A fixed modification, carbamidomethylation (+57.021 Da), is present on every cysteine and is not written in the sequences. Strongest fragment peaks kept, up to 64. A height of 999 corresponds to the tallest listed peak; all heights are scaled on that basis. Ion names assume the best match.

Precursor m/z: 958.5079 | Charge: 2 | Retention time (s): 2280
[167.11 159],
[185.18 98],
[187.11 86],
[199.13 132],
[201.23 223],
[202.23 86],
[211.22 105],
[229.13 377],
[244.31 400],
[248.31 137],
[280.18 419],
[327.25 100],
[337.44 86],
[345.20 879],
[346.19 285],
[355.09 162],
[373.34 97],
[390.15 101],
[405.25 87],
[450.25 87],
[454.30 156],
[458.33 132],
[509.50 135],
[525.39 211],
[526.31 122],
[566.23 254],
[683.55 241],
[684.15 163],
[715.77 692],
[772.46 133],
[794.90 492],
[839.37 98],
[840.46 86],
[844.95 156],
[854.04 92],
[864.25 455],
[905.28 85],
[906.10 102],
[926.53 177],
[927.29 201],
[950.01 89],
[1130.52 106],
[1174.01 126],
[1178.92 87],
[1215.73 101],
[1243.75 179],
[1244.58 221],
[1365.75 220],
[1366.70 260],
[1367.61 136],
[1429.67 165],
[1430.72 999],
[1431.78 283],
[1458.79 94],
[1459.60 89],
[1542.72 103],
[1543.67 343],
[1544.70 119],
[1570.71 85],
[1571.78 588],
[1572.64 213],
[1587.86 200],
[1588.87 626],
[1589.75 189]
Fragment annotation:
y2 248.31
y3 345.20
y4 458.33
y13 1588.87
y13++ 794.90
b2 229.13
b12 1458.79
b13 1571.78
y3-H2O 327.25
b2-H2O 211.22
a2 201.23
b12 13C 1459.60
b13 13C 1572.64
y13 13C 1589.75
Top candidate: EVVPYEEN[Deamidated]RVELIPTK (prob. 45%)

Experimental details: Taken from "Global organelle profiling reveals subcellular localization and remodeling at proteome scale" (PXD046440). Species in the dataset: Homo sapiens and Human coronavirus OC43. The sample: strain: HEK293; material: cells. The proteins had been digested by trypsin. Fragmentation by HCD; spectra measured on Orbitrap Fusion Lumos. Fragments were measured at unit resolution, so match them within 0.5 m/z.